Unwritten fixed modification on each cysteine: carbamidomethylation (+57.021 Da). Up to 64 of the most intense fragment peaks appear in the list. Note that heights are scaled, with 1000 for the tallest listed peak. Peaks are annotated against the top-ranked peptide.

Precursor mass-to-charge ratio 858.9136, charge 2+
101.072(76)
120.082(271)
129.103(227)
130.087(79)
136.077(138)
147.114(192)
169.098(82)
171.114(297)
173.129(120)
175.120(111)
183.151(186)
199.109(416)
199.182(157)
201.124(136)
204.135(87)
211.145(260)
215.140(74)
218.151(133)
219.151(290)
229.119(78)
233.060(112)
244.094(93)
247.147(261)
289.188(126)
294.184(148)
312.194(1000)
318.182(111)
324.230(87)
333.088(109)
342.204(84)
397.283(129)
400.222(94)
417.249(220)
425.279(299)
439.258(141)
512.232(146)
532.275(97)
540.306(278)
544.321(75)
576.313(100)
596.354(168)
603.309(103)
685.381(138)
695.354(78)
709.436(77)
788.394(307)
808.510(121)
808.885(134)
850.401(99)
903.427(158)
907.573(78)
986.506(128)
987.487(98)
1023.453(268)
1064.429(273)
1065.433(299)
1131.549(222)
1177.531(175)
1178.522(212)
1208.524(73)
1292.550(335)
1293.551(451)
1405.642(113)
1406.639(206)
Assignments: 147.11 = y1 | 218.15 = y2 | 289.19 = y3 | 417.25 = y4 | 532.28 = y5 | 603.31 = y6 | 1064.43 = y10 | 1177.53 = y11 | 1292.55 = y12 | 1405.64 = y13 | 199.11 = b2 | 312.19 = b3 | 425.28 = b4 | 540.31 = b5 | 129.10 = y1-H2O | 130.09 = y1-NH3 | 201.12 = y2-NH3 | 400.22 = y4-NH3 | 294.18 = b3-H2O | 171.11 = a2 | 397.28 = a4 | 850.40 = prec-NH3(2+) | 183.15 = int(PL-CO) | 211.15 = int(PL) | 229.12 = int(ID) | 244.09 = int(DQ) | 324.23 = int(PLI) | 333.09 = int(CDG) | 342.20 = int(LID) | 439.26 = int(PLID) | 101.07 = Imm-Q | 1065.43 = y10 M+1 | 1293.55 = y12 M+1
Sequences that fit:
#1 TPLIDLCDGQ(deam)ADQAAK [near certain]
Calculated monoisotopic mass: 1715.8036 Da
Precursor error: +5.3 ppm
Explained intensity: 60%
Bonds covered: 11 of 15
Protein's organism: Homo sapiens
Measured neutral mass: 1715.813 Da
Residues the ladder does not order: T1-P2, C7-Q10

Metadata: The sample comes from Homo sapiens. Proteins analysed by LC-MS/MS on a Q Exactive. Enzymatic digestion was performed using trypsin. Fragmentation = HCD.